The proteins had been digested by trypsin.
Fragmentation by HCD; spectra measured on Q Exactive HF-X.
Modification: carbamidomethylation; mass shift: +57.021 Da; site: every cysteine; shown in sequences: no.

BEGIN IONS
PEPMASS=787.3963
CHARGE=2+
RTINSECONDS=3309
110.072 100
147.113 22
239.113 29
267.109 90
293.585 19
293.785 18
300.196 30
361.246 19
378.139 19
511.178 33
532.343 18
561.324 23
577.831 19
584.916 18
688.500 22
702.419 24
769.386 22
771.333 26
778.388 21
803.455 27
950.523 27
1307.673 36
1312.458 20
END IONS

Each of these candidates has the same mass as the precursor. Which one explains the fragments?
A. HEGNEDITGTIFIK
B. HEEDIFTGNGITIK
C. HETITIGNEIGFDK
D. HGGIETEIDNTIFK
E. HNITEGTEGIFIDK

The peptide is HEEDIFTGNGITIK (B).

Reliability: 99%
Assigned peaks:
147.11	y1+
361.25	y3+
702.42	y7+
803.46	y8+
950.52	y9+
1307.67	y12+
267.11	b2+
511.18	b4+
771.33	b6+
378.14	b3-H2O+
239.11	a2+
778.39	prec-H2O++
110.07	immonium H